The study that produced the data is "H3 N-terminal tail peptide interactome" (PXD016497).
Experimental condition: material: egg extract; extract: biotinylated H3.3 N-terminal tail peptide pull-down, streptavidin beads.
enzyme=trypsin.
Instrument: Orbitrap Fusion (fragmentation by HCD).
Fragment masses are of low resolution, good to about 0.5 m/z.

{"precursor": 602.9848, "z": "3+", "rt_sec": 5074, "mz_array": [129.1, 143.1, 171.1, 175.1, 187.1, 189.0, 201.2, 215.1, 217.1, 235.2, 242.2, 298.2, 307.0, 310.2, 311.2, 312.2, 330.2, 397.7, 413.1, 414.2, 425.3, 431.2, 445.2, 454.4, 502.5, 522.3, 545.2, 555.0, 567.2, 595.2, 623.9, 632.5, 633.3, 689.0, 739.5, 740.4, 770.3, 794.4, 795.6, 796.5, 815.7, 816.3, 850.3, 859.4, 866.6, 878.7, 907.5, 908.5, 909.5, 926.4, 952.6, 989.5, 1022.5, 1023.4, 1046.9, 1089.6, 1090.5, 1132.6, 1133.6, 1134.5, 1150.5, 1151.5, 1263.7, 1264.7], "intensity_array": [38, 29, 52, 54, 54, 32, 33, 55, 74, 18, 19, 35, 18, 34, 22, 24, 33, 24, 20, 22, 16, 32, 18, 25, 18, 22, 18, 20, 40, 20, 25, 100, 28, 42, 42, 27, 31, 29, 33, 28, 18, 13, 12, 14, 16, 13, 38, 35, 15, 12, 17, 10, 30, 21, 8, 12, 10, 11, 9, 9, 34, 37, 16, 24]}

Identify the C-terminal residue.
Residue: arginine (R).

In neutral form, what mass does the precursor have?
First m/z − 1.00728, then × 3: 1805.933 Da.

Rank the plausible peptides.
TDLTILQDHTFSFLR
Est. probability: 0.99

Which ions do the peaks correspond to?
175.1 is y1; 189.0 is a2; 217.1 is b2; 312.2 is b3-H2O; 330.2 is b3; 413.1 is b4-H2O; 431.2 is b4; 454.4 is y7^2+; 522.3 is y4; 632.5 is y10^2+; 689.0 is y11^2+; 739.5 is y12^2+; 770.3 is y6; 907.5 is y7; 1022.5 is y8; 1023.4 is y8 iso1; 1132.6 is y9-H2O; 1133.6 is y9-H2O iso1; 1150.5 is y9; 1263.7 is y10

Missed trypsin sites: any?
Missed sites: 0.

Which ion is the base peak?
m/z: 632.5 | Ion: y10^2+ | Description: the last 10 residues (LQDHTFSFLR), charge 2+

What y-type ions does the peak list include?
y1, y4, y6, y7, y8, y9, y10, y11 and y12.